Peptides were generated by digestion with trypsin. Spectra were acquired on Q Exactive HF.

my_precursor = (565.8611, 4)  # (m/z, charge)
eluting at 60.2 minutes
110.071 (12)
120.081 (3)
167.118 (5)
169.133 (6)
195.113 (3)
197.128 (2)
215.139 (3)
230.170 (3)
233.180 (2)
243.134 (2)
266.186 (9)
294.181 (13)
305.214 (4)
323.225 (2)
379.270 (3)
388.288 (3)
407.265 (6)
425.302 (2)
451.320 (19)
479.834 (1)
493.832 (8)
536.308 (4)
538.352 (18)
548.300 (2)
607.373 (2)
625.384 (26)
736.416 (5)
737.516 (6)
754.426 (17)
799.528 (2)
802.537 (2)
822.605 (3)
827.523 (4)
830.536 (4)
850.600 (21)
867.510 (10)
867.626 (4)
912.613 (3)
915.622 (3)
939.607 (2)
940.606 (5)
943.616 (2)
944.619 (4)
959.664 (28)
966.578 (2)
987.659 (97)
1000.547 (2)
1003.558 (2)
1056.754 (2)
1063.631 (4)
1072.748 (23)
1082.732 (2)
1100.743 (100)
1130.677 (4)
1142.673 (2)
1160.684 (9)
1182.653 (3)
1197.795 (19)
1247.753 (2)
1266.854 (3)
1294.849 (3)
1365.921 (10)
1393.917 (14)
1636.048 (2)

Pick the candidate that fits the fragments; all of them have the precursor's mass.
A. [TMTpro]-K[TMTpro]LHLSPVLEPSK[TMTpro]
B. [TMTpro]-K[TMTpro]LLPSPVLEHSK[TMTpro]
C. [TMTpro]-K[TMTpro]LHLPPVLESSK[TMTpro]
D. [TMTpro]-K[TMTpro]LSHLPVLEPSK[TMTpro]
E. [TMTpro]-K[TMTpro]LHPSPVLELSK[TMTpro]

C

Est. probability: 0.99
Labelled peaks:
451.320,y1
538.352,y2
625.384,y3
754.426,y4
867.510,y5
966.578,y6
1063.631,y7
1160.684,y8
737.516,b1
850.600,b2
987.659,b3
1100.743,b4
1197.795,b5
1294.849,b6
1393.917,b7
1636.048,b9
607.373,y3-H2O
736.416,y4-H2O
1142.673,y8-H2O
1082.732,b4-H2O
822.605,a2
959.664,a3
1072.748,a4
1266.854,a6
1365.921,a7
167.118,internal-PP-CO
169.133,internal-PV-CO
195.113,internal-PP
197.128,internal-PV
215.139,internal-LE-CO
243.134,internal-LE
294.181,internal-PPV
407.265,internal-LPPV
536.308,internal-PPVLE
110.071,immonium H
305.214,cleaved tag